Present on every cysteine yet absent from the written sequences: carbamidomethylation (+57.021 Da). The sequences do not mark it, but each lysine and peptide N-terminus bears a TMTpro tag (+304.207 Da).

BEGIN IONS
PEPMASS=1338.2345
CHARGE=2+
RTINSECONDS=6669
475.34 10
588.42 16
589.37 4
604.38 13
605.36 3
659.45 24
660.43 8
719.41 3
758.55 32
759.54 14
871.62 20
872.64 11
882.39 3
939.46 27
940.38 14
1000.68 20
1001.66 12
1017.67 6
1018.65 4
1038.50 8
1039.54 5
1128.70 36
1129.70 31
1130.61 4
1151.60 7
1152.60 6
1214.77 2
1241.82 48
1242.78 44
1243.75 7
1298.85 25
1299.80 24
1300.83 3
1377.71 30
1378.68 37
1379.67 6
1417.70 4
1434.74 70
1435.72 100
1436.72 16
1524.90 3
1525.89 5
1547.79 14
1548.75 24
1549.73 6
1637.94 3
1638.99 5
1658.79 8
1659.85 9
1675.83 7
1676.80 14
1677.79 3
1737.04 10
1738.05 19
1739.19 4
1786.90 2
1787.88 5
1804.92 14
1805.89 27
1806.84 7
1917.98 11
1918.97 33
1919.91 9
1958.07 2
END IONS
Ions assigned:
- 604.38: y5
- 719.41: y6 +D
- 882.39: y7 +Y
- 939.46: y8 +G
- 1038.50: y9 +V
- 1151.60: y10 +L
- 1377.71: y12 +PE
- 1434.74: y13 +G
- 1547.79: y14 +I
- 1675.83: y15 +Q
- 1804.92: y16 +E
- 1917.98: y17 +I
- 475.34: b2 +AV
- 588.42: b3 +L
- 659.45: b4 +A
- 758.55: b5 +V
- 871.62: b6 +I
- 1000.68: b7 +E
- 1128.70: b8 +Q
- 1241.82: b9 +I
- 1298.85: b10 +G
- 1524.90: b12 +PE
- 1637.94: b13 +L
- 1737.04: b14 +V
- 1417.70: y13-NH3
- 1658.79: y15-NH3
- 1786.90: y16-H2O
- 1787.88: y16-NH3
- 589.37: b3 isotope
- 605.36: y5 isotope
- 660.43: b4 isotope
- 759.54: b5 isotope
- 872.64: b6 isotope
- 940.38: y8 isotope
- 1001.66: b7 isotope
- 1039.54: y9 isotope
- 1129.70: b8 isotope
- 1152.60: y10 isotope
- 1242.78: b9 isotope
- 1299.80: b10 isotope
- 1659.85: y15-NH3 isotope
Peptide call: AVLAVIEQIGPELVGYDATEQR, confident
Calculated mass: 2674.4502 Da; Intensity explained: 66%; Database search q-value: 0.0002; Neutral mass: 2674.454 Da; Residues whose order the peaks leave open: A1-V2, P11-E12, A18-R22

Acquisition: The sample was sourced from Streptomyces formicae. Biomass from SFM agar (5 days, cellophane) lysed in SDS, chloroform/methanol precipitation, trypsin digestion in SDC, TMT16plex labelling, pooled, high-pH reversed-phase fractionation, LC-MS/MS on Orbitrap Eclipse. Conditions of this sample: material: whole-cell biomass; medium: SFM agar; time: 5 days growth. Proteolysis was carried out with trypsin. How were the spectra acquired? On Orbitrap Eclipse, using CID. Fragments were measured at unit resolution, so match them within 0.5 m/z.